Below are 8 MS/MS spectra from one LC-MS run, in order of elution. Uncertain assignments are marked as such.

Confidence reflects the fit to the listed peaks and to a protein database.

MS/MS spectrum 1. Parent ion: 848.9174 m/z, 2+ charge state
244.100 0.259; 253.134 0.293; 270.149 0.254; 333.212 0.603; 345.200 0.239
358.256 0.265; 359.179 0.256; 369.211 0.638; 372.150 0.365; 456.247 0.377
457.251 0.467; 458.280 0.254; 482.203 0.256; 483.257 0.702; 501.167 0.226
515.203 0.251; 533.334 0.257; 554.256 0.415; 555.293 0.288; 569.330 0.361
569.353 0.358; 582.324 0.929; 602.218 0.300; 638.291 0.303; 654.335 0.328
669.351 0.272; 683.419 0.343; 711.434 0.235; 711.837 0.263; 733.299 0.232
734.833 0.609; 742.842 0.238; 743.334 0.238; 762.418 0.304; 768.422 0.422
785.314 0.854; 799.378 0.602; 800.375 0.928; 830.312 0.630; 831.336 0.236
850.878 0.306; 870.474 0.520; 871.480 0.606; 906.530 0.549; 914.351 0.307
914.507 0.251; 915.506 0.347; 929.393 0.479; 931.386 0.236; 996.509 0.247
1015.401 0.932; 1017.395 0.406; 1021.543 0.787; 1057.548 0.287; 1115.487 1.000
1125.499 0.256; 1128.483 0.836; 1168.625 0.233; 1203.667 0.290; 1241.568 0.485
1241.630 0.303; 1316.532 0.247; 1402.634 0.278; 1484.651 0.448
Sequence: VIN[Deamidated]QILTEM[Oxidation]DGMSTK (confidence 70%); else VINQ[Deamidated]ILTEM[Oxidation]DGMSTK (confidence 15%); else VIN[Deamidated]QILTEMDGM[Oxidation]STK (confidence 15%)
Identified fragments, assuming the first: 456.247 -> b4; 569.330 -> b5; 638.291 -> y6; 742.842 -> y13(2+); 785.314 -> y7; 799.378 -> y14(2+); 914.351 -> y8; 1015.401 -> y9; 1128.483 -> y10; 1241.568 -> y11; 1484.651 -> y13

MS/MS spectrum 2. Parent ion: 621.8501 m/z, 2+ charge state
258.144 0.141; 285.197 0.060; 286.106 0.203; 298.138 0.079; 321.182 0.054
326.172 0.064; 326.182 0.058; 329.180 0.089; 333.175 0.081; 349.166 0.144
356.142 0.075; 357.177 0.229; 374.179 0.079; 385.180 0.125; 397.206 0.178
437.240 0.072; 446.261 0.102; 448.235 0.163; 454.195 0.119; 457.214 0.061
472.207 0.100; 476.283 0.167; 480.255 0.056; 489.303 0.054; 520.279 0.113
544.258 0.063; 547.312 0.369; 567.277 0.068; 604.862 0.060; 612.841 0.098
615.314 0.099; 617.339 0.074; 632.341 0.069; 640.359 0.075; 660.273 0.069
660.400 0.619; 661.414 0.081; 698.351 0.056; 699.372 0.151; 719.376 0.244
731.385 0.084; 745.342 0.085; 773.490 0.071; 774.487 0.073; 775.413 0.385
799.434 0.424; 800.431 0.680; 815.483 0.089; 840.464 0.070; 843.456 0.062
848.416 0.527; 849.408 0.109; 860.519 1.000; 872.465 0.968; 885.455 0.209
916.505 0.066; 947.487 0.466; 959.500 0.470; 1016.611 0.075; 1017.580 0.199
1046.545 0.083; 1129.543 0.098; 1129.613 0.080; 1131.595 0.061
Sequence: LGLSPDLVVC[Propionamide]R (confidence 99%)
Calculated monoisotopic mass: 1241.6802 Da
Precursor mass error: +4.4 ppm
Identified fragments: 258.144 -> int. GLS; 326.172 -> int. PDL; 349.166 -> y2; 448.235 -> y3; 480.255 -> y8(2+); 547.312 -> y4; 612.841 -> parent-H2O(2+); 698.351 -> int. PDLVVC[Propionamide]; 775.413 -> y6; 872.465 -> y7; 959.500 -> y8; 1129.613 -> y10

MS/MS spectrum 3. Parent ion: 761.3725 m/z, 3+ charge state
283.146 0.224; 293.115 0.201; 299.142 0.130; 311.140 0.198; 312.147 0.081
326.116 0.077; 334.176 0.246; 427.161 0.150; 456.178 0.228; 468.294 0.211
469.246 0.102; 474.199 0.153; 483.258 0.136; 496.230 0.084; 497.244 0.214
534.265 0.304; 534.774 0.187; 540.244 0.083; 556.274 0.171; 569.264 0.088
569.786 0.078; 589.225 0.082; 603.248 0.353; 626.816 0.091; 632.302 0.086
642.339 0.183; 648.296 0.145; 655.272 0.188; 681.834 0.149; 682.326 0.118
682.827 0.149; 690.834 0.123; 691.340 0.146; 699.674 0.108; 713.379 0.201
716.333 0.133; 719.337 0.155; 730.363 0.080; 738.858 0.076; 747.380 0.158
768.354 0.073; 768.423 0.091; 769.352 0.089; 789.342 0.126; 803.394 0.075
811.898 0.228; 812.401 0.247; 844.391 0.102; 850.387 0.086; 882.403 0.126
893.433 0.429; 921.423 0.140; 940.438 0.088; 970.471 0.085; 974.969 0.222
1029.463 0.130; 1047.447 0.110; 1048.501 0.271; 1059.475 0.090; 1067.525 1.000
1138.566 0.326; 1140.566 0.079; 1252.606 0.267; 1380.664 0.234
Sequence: SVFYYEIQNAPEQAC[Propionamide]HLAK (confidence 99%)
Calculated monoisotopic mass: 2281.0838 Da
Precursor mass error: +5.2 ppm
Identified fragments: 283.146 -> int. FY-CO; 293.115 -> int. YE; 311.140 -> int. FY; 334.176 -> b3; 456.178 -> int. YYE; 468.294 -> y4; 469.246 -> a4; 474.199 -> int. FYY; 496.230 -> int. AC[Propionamide]HL; 497.244 -> b4; 534.265 -> y9(2+); 569.264 -> int. YYEI; 569.786 -> y10(2+); 603.248 -> int. FYYE; 626.816 -> y11(2+); 642.339 -> y5; 681.834 -> y12-H2O(2+); 682.326 -> y12-NH3(2+); 682.827 -> y12-NH3(2+) 13C; 690.834 -> y12(2+); 691.340 -> y12(2+) 13C; 713.379 -> y6; 738.858 -> y13-NH3(2+); 747.380 -> y13(2+); 789.342 -> b6; 803.394 -> y14-NH3(2+); 811.898 -> y14(2+); 812.401 -> y14(2+) 13C; 893.433 -> y15(2+); 970.471 -> y8; 974.969 -> y16(2+); 1048.501 -> y17(2+); 1059.475 -> b18-H2O(2+); 1067.525 -> y9; 1138.566 -> y10; 1252.606 -> y11; 1380.664 -> y12

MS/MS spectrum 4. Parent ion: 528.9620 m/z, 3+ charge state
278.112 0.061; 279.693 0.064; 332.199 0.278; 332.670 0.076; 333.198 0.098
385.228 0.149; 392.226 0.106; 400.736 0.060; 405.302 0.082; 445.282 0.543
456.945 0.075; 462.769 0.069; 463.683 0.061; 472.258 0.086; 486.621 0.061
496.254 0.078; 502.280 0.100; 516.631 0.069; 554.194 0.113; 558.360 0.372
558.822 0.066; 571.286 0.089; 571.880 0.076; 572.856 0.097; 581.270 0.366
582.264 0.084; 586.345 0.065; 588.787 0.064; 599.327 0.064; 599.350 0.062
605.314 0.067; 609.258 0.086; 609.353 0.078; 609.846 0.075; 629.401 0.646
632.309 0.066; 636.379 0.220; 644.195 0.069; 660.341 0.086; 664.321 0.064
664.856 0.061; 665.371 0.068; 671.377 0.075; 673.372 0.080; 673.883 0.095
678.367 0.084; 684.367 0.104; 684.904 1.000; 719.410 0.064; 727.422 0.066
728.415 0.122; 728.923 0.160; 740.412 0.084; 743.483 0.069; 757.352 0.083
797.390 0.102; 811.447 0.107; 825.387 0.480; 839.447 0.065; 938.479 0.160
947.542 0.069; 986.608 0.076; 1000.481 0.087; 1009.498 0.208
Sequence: ESPERPFLAILGGAK (confidence 99%)
Calculated monoisotopic mass: 1583.8671 Da
Precursor mass error: -1.9 ppm
Identified fragments: 332.199 -> y4; 445.282 -> y5; 558.360 -> y6; 581.270 -> b5-H2O; 629.401 -> y7; 636.379 -> y12(2+); 684.367 -> b13(2+); 684.904 -> y13(2+); 719.410 -> y14-H2O(2+); 728.415 -> y14(2+); 728.923 -> y14(2+) 13C; 740.412 -> int. PERPFL; 825.387 -> b7-H2O; 938.479 -> b8-H2O; 986.608 -> y10; 1009.498 -> b9-H2O

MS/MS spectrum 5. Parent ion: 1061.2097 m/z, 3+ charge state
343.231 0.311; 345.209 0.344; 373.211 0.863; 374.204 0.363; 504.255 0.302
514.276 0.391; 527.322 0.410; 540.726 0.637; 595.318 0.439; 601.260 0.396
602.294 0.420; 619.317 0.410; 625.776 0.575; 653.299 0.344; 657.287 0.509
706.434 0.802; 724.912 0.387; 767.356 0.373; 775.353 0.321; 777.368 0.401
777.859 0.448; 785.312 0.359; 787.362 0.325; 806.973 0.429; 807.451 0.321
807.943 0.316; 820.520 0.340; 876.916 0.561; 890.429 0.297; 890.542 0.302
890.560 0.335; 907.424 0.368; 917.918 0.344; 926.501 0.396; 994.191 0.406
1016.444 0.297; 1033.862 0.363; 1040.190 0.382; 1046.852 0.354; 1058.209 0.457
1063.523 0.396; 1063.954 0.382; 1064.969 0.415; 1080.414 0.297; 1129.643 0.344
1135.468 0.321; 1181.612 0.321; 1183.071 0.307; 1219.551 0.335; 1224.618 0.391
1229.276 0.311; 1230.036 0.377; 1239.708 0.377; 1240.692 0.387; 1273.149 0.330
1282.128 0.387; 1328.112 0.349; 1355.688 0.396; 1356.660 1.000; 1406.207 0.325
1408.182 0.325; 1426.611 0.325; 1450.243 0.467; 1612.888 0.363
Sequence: TTGIVM[Oxidation]DSGDGVTHT[Dehydrated]VPIYEGYALPHAILR (confidence 10%); else TTGIVM[Oxidation]DSGDGVT[Dehydrated]HTVPIYEGYALPHAILR (confidence 10%); else TTGIVM[Oxidation]DS[Dehydrated]GDGVTHTVPIYEGYALPHAILR (confidence 5%); else TTGIVM[Oxidation]D[Dehydrated]SGDGVTHTVPIYEGYALPHAILR (confidence 5%)
Identified fragments, assuming the first: 345.209 -> y6-NH3(2+); 373.211 -> b4; 527.322 -> y9(2+); 619.317 -> b6; 706.434 -> y6; 890.429 -> b18(2+); 890.560 -> y8; 1224.618 -> y23(2+); 1239.708 -> y11; 1273.149 -> y24-H2O(2+); 1282.128 -> y24(2+); 1355.688 -> y25(2+); 1612.888 -> y14

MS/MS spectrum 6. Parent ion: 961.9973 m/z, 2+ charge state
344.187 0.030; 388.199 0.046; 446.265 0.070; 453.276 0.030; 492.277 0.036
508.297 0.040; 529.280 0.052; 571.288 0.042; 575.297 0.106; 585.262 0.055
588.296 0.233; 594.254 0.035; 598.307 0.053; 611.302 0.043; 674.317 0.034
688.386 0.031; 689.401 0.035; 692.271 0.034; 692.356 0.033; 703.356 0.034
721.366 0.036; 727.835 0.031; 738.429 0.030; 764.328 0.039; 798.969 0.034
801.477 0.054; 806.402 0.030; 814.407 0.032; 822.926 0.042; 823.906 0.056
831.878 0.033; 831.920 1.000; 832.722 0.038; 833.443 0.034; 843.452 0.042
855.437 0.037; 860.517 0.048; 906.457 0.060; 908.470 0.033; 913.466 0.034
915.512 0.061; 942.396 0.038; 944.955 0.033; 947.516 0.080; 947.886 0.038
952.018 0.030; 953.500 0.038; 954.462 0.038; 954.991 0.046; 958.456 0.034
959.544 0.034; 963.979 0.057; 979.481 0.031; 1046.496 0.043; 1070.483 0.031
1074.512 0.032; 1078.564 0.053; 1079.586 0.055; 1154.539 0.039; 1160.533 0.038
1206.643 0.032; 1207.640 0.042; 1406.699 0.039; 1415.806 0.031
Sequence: LFPGNSTQYNILEGLEK (confidence 99%)
Calculated monoisotopic mass: 1921.9785 Da
Precursor mass error: +0.8 ppm
Identified fragments: 446.265 -> y4; 529.280 -> b5; 575.297 -> y5; 585.262 -> int. PGNSTQ; 598.307 -> b6-H2O; 688.386 -> y6; 801.477 -> y7; 822.926 -> y15-H2O(2+); 831.920 -> y15(2+); 915.512 -> y8; 953.500 -> parent-NH3(2+); 1078.564 -> y9; 1206.643 -> y10; 1207.640 -> y10 13C

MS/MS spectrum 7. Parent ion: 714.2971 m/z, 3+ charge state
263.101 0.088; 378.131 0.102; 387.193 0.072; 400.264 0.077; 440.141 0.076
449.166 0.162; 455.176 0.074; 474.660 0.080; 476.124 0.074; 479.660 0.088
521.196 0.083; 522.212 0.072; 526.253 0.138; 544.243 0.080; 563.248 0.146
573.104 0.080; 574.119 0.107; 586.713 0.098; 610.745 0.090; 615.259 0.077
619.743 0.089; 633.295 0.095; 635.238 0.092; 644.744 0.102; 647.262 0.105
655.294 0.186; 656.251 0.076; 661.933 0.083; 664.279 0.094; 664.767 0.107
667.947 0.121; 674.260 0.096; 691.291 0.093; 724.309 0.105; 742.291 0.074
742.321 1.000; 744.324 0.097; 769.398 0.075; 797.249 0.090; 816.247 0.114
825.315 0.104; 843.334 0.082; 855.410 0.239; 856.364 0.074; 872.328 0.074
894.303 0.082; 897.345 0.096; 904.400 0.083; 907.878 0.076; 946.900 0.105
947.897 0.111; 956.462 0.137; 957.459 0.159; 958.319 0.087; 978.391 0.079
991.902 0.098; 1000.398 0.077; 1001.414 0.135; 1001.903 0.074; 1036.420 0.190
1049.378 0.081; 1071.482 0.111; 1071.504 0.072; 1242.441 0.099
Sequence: AAFDDAIAELDTLSEESYK with an iron(III) ion in place of three protons (+52.911 Da); the site is not settled (confidence 40%)
Identified fragments: 526.253 -> y4; 573.104 -> b5; 655.294 -> y5; 724.309 -> y6-H2O; 742.321 -> y6; 855.410 -> y7; 956.462 -> y8; 957.459 -> y8 13C; 1071.482 -> y9

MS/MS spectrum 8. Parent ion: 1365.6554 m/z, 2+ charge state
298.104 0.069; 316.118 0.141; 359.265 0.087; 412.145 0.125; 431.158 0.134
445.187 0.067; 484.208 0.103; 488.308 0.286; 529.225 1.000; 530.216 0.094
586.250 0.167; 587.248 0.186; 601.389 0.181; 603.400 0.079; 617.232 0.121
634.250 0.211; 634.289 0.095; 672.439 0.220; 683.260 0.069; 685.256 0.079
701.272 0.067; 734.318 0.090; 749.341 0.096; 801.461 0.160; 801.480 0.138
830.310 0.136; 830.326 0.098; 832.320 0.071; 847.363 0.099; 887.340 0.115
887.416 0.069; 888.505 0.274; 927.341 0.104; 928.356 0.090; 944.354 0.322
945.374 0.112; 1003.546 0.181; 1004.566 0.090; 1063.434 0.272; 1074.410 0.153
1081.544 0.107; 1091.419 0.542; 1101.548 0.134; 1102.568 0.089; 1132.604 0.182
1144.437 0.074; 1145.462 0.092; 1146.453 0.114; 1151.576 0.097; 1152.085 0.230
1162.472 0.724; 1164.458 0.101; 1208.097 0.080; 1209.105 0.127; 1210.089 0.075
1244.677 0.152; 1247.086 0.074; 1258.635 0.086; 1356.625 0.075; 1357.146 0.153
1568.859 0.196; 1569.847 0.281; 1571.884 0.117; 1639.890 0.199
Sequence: [Formyl]-DATNVGDEGGFAPNILENSEALELVK (confidence 90%)
Calculated monoisotopic mass: 2729.3032 Da
Precursor mass error: -2.5 ppm
Identified fragments: 298.104 -> b3-H2O; 316.118 -> b3; 359.265 -> y3; 412.145 -> b4-H2O; 488.308 -> y4; 529.225 -> b5; 586.250 -> b6; 601.389 -> y5; 672.439 -> y6; 683.260 -> b7-H2O; 701.272 -> b7; 801.480 -> y7; 830.310 -> b8; 887.340 -> b9; 888.505 -> y8; 927.341 -> b10-NH3; 944.354 -> b10; 1063.434 -> a11; 1074.410 -> b11-NH3; 1091.419 -> b11; 1101.548 -> y21(2+); 1144.437 -> b12-H2O; 1162.472 -> b12; 1208.097 -> y23(2+); 1244.677 -> y11; 1258.635 -> y24(2+); 1357.146 -> parent-NH3(2+); 1568.859 -> y14; 1639.890 -> y15

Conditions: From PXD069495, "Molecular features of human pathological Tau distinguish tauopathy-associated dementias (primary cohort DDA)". Species: Homo sapiens. Recorded for this sample: material: cerebral cortex; clinical group: chronic traumatic encephalopathy; extract: sarkosyl-insoluble fraction. Digestion protease: trypsin. The spectra were recorded on timsTOF Pro.